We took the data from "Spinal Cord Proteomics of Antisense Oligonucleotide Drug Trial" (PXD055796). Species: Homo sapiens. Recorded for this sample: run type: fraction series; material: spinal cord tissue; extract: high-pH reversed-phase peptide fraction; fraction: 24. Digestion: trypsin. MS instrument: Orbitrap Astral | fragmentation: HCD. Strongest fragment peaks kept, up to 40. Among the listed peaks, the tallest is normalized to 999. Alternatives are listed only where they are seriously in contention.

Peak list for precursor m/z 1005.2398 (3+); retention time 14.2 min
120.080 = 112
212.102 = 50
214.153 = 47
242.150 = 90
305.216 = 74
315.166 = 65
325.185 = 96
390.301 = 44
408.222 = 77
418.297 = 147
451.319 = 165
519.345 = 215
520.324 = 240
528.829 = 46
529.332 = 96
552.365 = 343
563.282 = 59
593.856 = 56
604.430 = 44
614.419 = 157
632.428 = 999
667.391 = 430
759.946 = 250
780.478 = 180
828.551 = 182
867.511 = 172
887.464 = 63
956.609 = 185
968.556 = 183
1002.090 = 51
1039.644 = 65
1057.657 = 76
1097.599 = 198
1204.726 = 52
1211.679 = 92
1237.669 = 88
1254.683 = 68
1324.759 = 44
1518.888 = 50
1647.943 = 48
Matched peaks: 120.080 [imm(F)], 214.153 [int. LQ-CO], 242.150 [int. LQ], 305.216 [whole tag], 315.166 [int. SNL], 325.185 [int. PVQ], 390.301 [a1], 418.297 [b1], 451.319 [y1], 519.345 [b2], 552.365 [y2], 604.430 [a3], 614.419 [b3-H2O], 632.428 [b3], 667.391 [y3], 780.478 [y4], 828.551 [b5], 867.511 [y5], 956.609 [b6], 968.556 [y6], 1039.644 [b7-H2O], 1057.657 [b7], 1097.599 [y7], 1204.726 [b8], 1237.669 [y8-NH3], 1254.683 [y8], 1518.888 [b11]
Hits:
1) [TMTpro]-ITIPVQTFSNLQIR[Deamidated]ETSLDTK[TMTpro] | good
Mods: a TMTpro tag on the N-terminus, citrullination on R14 and a TMTpro tag on K21
Chemical formula: C122[13C]14H227N29[15N]4O42
Precursor mass error: -0.6 ppm
Intensity explained: 79%
Neutral mass: 3012.698 Da